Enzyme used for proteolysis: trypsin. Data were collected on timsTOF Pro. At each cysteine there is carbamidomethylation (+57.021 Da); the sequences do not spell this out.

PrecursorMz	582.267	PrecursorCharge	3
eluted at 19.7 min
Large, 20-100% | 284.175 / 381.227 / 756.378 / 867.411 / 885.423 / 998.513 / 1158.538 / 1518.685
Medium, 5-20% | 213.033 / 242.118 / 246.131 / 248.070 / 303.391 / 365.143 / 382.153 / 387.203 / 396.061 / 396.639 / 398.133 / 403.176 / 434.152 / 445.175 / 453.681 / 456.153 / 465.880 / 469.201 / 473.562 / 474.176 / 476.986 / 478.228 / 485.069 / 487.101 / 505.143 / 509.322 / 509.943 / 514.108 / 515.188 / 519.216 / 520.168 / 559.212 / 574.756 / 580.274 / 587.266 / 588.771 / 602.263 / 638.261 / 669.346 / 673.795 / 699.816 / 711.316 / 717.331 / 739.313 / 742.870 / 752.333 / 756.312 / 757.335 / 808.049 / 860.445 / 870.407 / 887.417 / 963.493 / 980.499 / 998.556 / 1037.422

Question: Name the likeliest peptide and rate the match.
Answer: EPSCLCIESCKPHK
Estimated confidence: confident, 99%
Lower-ranked matches: none in contention

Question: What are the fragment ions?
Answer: 248.070 internal SC; 284.175 y2; 381.227 y3; 387.203 internal LCI; 434.152 internal CLC; 456.153 b4-H2O; 509.322 y4; 669.346 y5; 756.378 y6; 867.411 y7-H2O; 885.423 y7; 980.499 y8-H2O; 998.513 y8; 1158.538 y9; 1518.685 y12

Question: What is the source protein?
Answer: Follistatin-related protein 1 (LOC110520461, A0A8C7Q2Y7, Oncorhynchus mykiss), residues 55 to 68; it is shared, with other genes numbering 11.